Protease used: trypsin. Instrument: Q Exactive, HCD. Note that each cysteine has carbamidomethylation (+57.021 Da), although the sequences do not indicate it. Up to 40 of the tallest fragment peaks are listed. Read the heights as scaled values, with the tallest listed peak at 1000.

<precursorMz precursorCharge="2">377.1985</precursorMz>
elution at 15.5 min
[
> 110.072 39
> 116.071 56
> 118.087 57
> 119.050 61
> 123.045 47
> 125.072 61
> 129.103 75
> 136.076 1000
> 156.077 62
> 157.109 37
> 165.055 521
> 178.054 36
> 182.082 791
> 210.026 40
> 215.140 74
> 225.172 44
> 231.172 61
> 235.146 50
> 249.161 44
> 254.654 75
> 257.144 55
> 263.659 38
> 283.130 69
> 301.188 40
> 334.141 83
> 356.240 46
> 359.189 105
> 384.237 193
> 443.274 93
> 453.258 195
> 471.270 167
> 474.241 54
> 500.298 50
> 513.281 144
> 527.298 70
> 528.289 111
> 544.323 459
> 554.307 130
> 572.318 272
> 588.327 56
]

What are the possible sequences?
RIGGSTY
Chance of being right: 85%

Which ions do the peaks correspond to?
136.076 -> imm. Y | 182.082 -> y1+ | 544.323 -> a6+ | 572.318 -> b6+ | 453.258 -> b5-H2O+ | 384.237 -> b4+ | 471.270 -> b5+ | 554.307 -> b6-H2O+ | 443.274 -> a5+ | 283.130 -> y2+ | 356.240 -> a4+

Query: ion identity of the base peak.
m/z 136.076 is due to imm. Y, that is, the immonium ion of tyrosine.

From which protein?
Small ribosomal subunit protein uS7c (rps7, A0A2Z6DSZ7), residues 79 to 85.

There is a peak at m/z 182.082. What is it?
Assignment for m/z 182.082: y1+, i.e. the last residue (Y), charge 1+.

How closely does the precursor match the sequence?
+1.0 ppm, based on a calculated m/z of 377.1981.